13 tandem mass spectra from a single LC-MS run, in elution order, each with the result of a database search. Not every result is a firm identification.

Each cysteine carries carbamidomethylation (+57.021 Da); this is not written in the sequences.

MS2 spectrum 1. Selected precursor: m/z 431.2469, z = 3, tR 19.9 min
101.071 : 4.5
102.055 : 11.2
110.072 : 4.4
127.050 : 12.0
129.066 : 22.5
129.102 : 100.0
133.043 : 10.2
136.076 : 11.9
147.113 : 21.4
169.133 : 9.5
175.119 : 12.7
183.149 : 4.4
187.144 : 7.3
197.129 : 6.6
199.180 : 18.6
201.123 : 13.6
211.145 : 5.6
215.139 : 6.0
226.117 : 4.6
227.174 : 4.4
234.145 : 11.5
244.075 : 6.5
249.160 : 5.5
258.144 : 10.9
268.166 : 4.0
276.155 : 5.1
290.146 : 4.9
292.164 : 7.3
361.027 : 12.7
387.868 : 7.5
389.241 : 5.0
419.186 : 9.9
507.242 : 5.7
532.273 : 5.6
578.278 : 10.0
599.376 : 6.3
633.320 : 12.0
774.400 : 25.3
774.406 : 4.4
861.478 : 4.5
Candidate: IIYKPVASGESK (95%)
Modified residues: none
Chemical formula: C59H98N14O18
Calculated mass: 1290.7184 Da
Explained intensity: 52%
Matched peaks: 102.055: immonium E, 129.102: y1-18, 136.076: immonium Y, 147.113: y1, 199.180: a2, 227.174: b2, 234.145: y2, 258.144: int VAS, 268.166: int PVA, 507.242: y5, 578.278: y6, 774.400: y8

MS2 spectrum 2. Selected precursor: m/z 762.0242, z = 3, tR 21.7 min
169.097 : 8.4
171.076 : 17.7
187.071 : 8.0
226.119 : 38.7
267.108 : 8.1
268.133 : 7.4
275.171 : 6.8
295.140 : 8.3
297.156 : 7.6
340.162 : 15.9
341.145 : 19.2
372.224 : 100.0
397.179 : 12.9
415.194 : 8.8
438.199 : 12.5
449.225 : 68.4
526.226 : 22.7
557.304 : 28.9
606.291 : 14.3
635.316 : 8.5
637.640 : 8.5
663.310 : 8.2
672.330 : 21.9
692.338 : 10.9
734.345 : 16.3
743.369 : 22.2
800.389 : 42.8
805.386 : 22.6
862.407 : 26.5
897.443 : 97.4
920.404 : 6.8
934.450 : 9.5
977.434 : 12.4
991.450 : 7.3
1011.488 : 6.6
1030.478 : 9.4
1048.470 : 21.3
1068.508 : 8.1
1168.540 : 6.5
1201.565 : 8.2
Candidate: no reliable match

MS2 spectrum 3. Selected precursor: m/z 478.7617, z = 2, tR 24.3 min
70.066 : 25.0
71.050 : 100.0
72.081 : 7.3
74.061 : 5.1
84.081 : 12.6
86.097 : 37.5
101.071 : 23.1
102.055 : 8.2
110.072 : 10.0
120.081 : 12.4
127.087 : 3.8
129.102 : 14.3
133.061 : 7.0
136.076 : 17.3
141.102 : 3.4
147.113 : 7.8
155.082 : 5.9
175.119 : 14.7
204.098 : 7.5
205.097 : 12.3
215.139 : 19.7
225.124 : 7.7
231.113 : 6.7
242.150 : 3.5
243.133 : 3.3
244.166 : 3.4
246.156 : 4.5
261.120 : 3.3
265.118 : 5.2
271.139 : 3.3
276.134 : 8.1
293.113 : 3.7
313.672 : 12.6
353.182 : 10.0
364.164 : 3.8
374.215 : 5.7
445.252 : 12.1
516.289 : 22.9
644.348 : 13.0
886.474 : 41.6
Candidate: no confident match

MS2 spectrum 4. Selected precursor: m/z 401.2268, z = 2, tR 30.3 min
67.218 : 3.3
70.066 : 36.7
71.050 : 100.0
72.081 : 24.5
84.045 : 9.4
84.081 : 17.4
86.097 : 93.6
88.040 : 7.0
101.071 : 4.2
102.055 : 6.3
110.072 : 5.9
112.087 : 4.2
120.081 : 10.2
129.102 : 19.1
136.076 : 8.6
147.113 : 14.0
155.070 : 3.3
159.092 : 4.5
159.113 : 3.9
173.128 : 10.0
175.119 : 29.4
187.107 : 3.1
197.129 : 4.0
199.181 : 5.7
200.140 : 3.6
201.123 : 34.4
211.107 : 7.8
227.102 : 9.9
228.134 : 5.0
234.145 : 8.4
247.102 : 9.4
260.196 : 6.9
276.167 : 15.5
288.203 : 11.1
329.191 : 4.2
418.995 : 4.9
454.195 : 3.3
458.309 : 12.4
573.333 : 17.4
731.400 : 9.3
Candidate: EVDGLLR (40%)
Matched peaks: 72.081: immonium V, 84.045: immonium E-18, 86.097: immonium L/I, 88.040: immonium D, 102.055: a1, 112.087: immonium R-17, 175.119: y1, 201.123: a2, 211.107: b2-18, 288.203: y2, 458.309: y4, 573.333: y5

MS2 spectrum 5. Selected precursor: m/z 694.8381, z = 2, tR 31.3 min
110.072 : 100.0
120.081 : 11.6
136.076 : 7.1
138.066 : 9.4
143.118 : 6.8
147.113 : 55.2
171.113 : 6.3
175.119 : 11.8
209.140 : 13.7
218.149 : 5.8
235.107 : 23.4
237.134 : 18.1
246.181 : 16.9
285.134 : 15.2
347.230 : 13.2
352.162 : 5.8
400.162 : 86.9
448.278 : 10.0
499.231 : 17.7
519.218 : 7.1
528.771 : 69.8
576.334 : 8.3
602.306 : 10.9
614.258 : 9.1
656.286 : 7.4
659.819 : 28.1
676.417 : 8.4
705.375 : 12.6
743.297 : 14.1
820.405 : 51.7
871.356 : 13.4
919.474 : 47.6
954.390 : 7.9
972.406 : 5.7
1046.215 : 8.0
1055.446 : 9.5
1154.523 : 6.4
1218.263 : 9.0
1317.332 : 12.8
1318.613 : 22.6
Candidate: no peptide assigned

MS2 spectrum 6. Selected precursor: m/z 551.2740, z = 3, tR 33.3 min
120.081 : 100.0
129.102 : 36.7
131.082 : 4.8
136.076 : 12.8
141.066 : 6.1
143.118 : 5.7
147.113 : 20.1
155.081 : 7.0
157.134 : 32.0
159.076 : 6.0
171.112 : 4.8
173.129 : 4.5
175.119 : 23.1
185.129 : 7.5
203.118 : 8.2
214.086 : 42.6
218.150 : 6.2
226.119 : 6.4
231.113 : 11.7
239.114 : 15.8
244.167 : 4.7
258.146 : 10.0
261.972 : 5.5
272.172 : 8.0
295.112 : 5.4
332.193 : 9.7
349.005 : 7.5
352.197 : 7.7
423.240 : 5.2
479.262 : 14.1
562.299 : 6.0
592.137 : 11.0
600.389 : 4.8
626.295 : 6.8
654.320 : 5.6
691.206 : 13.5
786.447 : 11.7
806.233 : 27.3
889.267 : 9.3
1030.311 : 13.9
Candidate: none found

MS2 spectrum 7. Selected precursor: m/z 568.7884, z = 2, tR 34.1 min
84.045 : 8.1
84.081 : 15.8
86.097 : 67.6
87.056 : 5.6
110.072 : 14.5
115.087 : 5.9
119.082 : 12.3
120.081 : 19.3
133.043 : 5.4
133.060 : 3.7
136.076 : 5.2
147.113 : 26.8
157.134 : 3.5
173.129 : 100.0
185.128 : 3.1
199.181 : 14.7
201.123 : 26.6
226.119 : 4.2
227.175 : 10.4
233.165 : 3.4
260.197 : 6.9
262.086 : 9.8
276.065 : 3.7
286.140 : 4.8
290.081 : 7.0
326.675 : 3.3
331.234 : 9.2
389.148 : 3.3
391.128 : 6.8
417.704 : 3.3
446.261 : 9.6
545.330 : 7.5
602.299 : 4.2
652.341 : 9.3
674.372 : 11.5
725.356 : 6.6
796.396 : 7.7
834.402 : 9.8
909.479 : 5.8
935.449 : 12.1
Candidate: unidentified

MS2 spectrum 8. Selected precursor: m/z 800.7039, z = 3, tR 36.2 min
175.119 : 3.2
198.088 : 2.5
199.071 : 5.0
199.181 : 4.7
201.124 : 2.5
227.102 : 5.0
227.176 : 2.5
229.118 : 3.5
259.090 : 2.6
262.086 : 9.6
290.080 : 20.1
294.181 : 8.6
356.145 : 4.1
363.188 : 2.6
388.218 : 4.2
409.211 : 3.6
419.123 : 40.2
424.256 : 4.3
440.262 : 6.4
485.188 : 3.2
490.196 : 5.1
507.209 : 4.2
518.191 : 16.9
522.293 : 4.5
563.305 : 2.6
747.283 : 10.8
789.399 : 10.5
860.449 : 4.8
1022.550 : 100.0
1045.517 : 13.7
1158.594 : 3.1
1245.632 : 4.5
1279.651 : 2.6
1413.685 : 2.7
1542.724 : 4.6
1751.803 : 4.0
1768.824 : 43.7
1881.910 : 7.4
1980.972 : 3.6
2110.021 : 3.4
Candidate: no confident match

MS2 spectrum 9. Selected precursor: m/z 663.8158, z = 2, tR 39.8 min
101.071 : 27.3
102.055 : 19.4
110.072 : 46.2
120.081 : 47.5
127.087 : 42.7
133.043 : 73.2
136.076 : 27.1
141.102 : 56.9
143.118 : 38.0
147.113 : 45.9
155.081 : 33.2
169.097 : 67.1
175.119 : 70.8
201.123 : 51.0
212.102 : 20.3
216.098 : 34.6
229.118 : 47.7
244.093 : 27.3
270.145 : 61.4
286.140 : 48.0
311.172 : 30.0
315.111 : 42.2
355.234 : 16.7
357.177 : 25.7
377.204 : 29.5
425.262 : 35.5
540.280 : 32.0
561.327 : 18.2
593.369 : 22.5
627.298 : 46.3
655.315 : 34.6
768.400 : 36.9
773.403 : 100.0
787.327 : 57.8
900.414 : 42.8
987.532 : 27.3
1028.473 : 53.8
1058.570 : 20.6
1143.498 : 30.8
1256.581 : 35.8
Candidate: no reliable match

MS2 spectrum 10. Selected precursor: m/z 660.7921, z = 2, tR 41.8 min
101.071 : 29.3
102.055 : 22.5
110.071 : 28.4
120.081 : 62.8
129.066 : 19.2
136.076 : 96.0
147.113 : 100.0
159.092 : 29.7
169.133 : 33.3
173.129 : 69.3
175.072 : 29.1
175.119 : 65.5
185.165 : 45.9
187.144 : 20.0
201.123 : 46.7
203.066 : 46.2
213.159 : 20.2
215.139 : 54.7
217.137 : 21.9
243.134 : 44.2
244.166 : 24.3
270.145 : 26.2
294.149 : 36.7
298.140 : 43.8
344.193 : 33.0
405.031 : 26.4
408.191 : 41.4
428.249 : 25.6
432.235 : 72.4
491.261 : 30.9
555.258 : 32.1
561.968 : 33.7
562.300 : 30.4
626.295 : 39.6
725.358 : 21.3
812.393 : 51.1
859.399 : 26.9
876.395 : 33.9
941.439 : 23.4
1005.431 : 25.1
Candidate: no confident match

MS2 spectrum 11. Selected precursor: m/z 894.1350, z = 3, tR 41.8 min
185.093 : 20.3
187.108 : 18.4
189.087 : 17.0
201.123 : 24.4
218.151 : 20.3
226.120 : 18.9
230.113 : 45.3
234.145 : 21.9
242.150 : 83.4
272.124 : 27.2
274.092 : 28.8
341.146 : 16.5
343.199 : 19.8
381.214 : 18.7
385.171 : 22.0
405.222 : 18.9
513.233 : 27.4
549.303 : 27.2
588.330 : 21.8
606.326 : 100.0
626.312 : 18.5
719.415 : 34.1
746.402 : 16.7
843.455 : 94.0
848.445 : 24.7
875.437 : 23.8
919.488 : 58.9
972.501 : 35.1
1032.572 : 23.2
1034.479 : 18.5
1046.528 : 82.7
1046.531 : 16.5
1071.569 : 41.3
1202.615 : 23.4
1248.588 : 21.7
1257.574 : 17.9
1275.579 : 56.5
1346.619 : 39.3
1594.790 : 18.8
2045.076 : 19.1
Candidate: no reliable match

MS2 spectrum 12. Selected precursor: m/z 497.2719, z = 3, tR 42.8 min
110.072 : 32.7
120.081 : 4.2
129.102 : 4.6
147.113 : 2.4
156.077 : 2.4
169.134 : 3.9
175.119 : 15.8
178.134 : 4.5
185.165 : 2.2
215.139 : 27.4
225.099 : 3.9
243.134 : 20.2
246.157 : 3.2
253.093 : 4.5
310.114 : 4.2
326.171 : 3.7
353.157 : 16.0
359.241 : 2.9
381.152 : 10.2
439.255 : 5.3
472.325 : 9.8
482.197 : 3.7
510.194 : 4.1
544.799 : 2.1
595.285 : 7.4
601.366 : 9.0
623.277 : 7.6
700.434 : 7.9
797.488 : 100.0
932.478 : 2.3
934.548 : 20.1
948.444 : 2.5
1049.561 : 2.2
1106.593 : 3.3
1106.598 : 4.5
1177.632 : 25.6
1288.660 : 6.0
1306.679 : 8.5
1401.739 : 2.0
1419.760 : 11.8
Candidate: none found

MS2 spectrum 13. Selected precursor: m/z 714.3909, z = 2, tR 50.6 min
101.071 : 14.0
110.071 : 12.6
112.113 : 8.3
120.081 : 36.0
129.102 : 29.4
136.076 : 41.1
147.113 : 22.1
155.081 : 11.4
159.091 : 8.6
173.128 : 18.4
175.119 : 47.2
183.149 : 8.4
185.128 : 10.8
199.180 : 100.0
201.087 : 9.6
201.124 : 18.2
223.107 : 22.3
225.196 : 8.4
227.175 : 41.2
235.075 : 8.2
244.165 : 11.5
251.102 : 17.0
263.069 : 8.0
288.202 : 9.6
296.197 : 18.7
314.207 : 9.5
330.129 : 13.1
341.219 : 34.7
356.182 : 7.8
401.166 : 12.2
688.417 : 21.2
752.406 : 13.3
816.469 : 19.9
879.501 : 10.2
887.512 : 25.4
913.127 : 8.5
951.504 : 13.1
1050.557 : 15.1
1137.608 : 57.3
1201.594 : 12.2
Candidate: IISYAQGFM(ox)LLR (75%)
Matched peaks: 101.071: immonium Q, 120.081: immonium F, 136.076: immonium Y, 173.128: int IS-28, 175.119: y1, 199.180: a2, 201.124: int IS, 223.107: int SY-28, 227.175: b2, 251.102: int SY, 288.202: y2, 296.197: b3-18, 314.207: b3, 688.417: y6-64, 752.406: y6, 816.469: y7-64, 887.512: y8-64, 951.504: y8, 1137.608: y10-64, 1201.594: y10

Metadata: Organism: Canis lupus familiaris. 48 h serum-free DMEM conditioned medium; TCA/deoxycholate precipitation, DTT/IAA, trypsin digestion; EASY-nLC 1200 C18 2 h gradient; Q Exactive Plus DDA top-12. Proteolysis was carried out with trypsin. For these measurements the instrument was Q Exactive Plus.